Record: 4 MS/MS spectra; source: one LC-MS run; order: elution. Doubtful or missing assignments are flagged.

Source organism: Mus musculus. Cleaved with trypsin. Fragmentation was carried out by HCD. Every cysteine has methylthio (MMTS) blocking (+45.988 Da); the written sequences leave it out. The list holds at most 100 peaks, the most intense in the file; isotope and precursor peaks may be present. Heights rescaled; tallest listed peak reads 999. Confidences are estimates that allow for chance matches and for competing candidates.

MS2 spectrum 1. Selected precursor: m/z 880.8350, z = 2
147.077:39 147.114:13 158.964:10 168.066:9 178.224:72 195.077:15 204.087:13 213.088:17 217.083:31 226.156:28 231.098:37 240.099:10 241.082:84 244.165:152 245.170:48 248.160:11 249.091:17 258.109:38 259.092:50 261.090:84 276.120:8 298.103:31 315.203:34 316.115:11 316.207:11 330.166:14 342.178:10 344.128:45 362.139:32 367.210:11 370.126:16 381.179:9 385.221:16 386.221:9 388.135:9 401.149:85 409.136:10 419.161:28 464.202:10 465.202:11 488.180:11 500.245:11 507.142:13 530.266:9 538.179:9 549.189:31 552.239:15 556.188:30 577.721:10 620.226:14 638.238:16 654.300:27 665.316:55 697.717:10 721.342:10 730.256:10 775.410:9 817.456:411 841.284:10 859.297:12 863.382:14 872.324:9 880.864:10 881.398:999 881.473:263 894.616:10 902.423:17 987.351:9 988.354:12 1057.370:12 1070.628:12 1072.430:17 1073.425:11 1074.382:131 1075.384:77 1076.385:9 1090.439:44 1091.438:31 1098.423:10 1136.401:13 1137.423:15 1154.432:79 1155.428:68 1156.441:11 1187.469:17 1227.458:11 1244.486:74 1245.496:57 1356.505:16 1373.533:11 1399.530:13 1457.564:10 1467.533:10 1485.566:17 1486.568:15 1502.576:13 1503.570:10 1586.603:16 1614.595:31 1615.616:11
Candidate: EEEEGISQESSEEEQ with a sodium ion in place of a proton (+21.982 Da) (unlocalised) (90%)
Interpreted peaks: y1 = 147.08, y2 = 276.12, y4 = 556.19, y6 = 730.26, y7 = 859.30, y8 = 987.35, y9 = 1074.38, y10 = 1187.47, y11 = 1244.49, y12 = 1373.53, y13 = 1502.58, b2 = 259.09, b3 = 388.14, b12 = 1356.51, b14 = 1614.60, y2-H2O = 258.11, y4-H2O = 538.18, y7-H2O = 841.28, y11-NH3 = 1227.46, b2-H2O = 241.08, b3-H2O = 370.13, b13-H2O = 1467.53, a2 = 231.10, a14 = 1586.60, p-NH3++ = 872.32, EEG-H2O internal = 298.10, EEG internal = 316.12, y8 13C = 988.35, y9 13C = 1075.38, y9 13C2 = 1076.39, y11 13C = 1245.50, y13 13C = 1503.57

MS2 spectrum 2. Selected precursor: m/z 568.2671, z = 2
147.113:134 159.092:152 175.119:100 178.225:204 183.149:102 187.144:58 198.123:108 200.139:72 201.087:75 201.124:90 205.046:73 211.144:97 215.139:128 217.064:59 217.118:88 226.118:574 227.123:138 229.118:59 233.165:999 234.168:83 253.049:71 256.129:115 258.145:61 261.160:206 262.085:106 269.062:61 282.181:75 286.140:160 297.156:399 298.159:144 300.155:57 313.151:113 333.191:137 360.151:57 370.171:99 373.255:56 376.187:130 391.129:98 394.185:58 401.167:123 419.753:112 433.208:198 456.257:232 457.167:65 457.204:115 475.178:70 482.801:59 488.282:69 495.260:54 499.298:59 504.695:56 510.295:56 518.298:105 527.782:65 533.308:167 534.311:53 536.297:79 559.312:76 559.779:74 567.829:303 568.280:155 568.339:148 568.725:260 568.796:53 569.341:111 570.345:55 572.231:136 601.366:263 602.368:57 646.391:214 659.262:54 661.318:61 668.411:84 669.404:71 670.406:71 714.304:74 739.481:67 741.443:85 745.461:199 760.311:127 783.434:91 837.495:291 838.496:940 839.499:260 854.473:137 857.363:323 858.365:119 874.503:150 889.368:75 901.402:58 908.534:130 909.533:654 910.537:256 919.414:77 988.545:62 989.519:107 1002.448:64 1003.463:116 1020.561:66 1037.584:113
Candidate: MCADVLPSPR with an M+1 precursor (80%); else other (20%)
Interpreted peaks: y1 = 175.12, y4 = 456.26, y6 = 668.41, y7 = 783.43, y8 = 854.47, y9 = 1003.46, a2 = 253.05

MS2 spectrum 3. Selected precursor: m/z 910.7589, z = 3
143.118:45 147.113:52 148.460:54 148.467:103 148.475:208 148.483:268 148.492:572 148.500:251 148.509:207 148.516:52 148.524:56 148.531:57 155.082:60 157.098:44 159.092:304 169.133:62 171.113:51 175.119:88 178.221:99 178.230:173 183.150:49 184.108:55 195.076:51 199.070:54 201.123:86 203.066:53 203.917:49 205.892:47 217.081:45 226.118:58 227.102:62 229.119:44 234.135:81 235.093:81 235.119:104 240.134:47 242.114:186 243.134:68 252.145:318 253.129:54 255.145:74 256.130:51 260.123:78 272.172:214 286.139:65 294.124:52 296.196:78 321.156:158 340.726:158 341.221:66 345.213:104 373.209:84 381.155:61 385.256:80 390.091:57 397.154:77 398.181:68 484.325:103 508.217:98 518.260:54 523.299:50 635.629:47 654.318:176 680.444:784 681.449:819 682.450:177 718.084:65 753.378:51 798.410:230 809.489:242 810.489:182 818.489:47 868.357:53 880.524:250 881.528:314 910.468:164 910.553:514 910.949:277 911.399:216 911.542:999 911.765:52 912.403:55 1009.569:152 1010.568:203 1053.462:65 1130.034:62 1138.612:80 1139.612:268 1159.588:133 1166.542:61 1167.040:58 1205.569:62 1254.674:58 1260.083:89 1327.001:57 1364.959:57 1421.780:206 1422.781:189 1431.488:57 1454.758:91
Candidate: NPWSDDESKSESDLEEAEPVVIPR with an M+2 precursor (90%)
Interpreted peaks: y1 = 175.12, y2 = 272.17, y3 = 385.26, y4 = 484.33, y6 = 680.44, y6++ = 340.73, y7 = 809.49, y8 = 880.52, y9 = 1009.57, y10 = 1138.61, b3 = 398.18, y2-NH3 = 255.15, b2-NH3 = 195.08, b3-NH3 = 381.16, a2 = 184.11, PVV internal = 296.20, W immonium = 159.09, y6 13C = 681.45, y6 13C2 = 682.45, y7 13C = 810.49, y8 13C = 881.53, y9 13C = 1010.57, y10 13C = 1139.61

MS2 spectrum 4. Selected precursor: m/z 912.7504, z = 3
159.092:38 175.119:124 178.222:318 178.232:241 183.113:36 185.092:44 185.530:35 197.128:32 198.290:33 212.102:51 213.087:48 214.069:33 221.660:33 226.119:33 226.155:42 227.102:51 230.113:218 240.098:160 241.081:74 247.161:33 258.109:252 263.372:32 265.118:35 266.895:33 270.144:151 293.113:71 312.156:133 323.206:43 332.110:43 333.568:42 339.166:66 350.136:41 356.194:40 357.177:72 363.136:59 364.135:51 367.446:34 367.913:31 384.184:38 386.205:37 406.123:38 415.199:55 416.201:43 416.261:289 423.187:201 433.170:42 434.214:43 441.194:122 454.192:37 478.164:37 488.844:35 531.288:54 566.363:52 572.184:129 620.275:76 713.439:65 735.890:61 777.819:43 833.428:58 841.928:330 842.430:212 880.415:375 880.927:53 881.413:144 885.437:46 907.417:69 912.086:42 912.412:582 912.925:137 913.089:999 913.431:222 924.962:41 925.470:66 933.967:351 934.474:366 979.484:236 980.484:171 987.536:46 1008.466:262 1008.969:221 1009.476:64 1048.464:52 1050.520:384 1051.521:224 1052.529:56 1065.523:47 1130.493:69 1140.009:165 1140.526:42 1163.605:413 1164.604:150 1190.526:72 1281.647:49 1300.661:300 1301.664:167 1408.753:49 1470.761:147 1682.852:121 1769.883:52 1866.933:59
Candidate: QEVTCLCPSPDGLHLAVGYEDGAIR with an M+1 precursor (99%)
Interpreted peaks: y1 = 175.12, y4 = 416.26, y5 = 531.29, y8 = 880.42, y9 = 979.48, y10 = 1050.52, y11 = 1163.61, y12 = 1300.66, y14 = 1470.76, y14++ = 735.89, y16 = 1682.85, y16++ = 841.93, y17 = 1769.88, y17++ = 885.44, y18 = 1866.93, y18++ = 933.97, y19++ = 1008.47, b2 = 258.11, b3 = 357.18, y18-H2O++ = 924.96, y21-H2O++ = 1130.49, b2-H2O = 240.10, b2-NH3 = 241.08, b3-H2O = 339.17, b4-NH3 = 441.19, b14-H2O++ = 777.82, a2 = 230.11, p+++ = 912.41, PS internal = 185.09, PD internal = 213.09, YE-CO internal = 265.12, YE internal = 293.11, GYE internal = 350.14, TCL internal = 364.14, PSPDG internal = 454.19, y16++ 13C = 842.43, y8 13C = 881.41, y18-H2O++ 13C = 925.47, y18++ 13C = 934.47, y9 13C = 980.48, y19++ 13C = 1008.97, y19++ 13C2 = 1009.48, y10 13C = 1051.52, y10 13C2 = 1052.53, y11 13C = 1164.60, y12 13C = 1301.66